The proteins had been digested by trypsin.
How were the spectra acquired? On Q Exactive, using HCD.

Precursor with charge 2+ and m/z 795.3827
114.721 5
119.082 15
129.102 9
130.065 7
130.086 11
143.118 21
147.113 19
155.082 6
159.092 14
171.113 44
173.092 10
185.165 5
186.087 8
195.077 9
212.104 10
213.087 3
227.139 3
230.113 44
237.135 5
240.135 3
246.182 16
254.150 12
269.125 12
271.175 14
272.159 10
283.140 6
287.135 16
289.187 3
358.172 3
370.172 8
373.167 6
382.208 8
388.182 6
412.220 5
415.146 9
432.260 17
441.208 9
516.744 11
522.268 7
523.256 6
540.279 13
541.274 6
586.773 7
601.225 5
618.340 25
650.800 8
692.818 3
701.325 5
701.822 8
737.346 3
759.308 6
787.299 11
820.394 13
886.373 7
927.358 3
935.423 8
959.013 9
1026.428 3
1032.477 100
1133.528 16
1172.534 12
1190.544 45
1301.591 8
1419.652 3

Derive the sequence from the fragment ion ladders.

The precursor appears at m/z 795.3827 with charge 2+; its neutral mass is 1588.751 Da.

y series (read from the C-terminus; start 19.018, water plus a proton):
y1 147.113: +128.095 = K
y2 246.182: +99.069 = V
y3 432.260: +186.078 = W
y4 618.340: +186.080 = W
y6 820.394: +202.054 = a gap that fits D + S (order open)
y7 935.423: +115.029 = D
y8 1032.477: +97.054 = P
y9 1133.528: +101.051 = T
y10 1190.544: +57.016 = G
y12 1419.652: +229.108 = a gap that fits Q + T (order open)
From the last y ion to the intact peptide (MH+): 170.11 = a gap that fits A + V, or G + L/I (order open)

b ions: N-terminus first, starting mass one proton (1.007):
b2 171.113: +170.106 = a gap that fits A + V, or G + L/I (order open)
b3 272.159: +101.046 = T

Given the precursor mass, the b ion at 272.159 and the y ion at 1190.544 break bonds that are 128.06 apart: Q

The steps fix (170.106 Da)TQGTPD(202.054 Da)WWVK, where a mass stands for residues that they leave open.

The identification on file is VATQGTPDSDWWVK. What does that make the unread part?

170.106 = VA (calculated 170.106)
202.054 = SD (calculated 202.059)
Whole peptide: calculated 1588.752 Da, measured 1588.751.

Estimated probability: 0.99
Labelled peaks: 1032.477 = y8, 1190.544 = y10, 230.113 = internal TQ, 171.113 = b2, 618.340 = y4, 143.118 = a2, 147.113 = y1, 432.260 = y3, 246.182 = y2, 1133.528 = y9, 287.135 = internal TQG, 159.092 = imm W, 820.394 = y6, 540.279 = b6-H2O, 1172.534 = y10-H2O, 269.125 = internal TQG-H2O, 254.150 = b3-H2O, 516.744 = y8++, 787.299 = internal PDSDWW, 130.086 = y1-NH3, 173.092 = internal AT, 272.159 = b3, 212.104 = internal TQ-H2O, 415.146 = internal PDSD, 129.102 = y1-H2O, 186.087 = internal QG, 935.423 = y7, 382.208 = b4-H2O, 650.800 = y11-H2O++, 1301.591 = y11-NH3, 701.822 = y12-NH3++, 586.773 = y10-H2O++, 155.082 = internal AT-H2O, 388.182 = internal TQGT, 373.167 = internal WW, 701.325 = y12-H2O++, 601.225 = internal PDSDW, 213.087 = internal PD, 1419.652 = y12, 358.172 = internal ATQG